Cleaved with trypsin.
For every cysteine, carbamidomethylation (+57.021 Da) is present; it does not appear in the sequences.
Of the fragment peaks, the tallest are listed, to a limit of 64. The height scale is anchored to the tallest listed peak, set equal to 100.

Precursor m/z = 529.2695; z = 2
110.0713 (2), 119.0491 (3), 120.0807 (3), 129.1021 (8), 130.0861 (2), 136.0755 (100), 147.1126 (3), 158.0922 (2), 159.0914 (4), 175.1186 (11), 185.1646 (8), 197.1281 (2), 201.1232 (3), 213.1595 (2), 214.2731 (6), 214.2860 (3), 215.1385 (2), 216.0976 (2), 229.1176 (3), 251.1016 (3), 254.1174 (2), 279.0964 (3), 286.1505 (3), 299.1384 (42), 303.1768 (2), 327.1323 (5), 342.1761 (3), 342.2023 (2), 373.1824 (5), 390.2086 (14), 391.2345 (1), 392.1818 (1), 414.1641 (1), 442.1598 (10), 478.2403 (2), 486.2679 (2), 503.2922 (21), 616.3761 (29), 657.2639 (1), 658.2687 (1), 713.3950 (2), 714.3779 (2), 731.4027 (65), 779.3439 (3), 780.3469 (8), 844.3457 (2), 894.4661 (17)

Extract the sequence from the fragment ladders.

The precursor at m/z 529.2695, charge 2+, has a neutral mass of 1056.524 Da.

Start at 19.018 (water plus a proton) and follow the y series from the C-terminus:
y1 175.1186: +156.1008 = R
y2 303.1768: +128.0582 = Q
y3 390.2086: +87.0318 = S
y4 503.2922: +113.0836 = L/I
y5 616.3761: +113.0839 = L/I
y6 731.4027: +115.0266 = D
y7 894.4661: +163.0634 = Y
From the last y ion up to MH+: 163.07 = Y

b ladder as read from the N-terminus, with a proton (1.007) as the base:
b2 327.1323: +326.1250 = maybe Y + Y
b3 442.1598: +115.0275 = D

Sequence matched: YYDLLSQR (theoretical mass 1056.524 Da). Note that the steps do not separate L from I.

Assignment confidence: 99%
Ion assignments:
ion	m/z
immonium Y	136.0755
y1-NH3	158.0922
y1	175.1186
internal LS	201.1232
internal SQ	216.0976
internal DL	229.1176
internal YD-CO	251.1016
internal YD	279.0964
y2-NH3	286.1505
a2	299.1384
y2	303.1768
b2	327.1323
internal DLL	342.2023
y3-NH3	373.1824
y3	390.2086
internal YDL	392.1818
a3	414.1641
b3	442.1598
y4-NH3	486.2679
y4	503.2922
y5	616.3761
y6-H2O	713.3950
y6-NH3	714.3779
y6	731.4027
y7	894.4661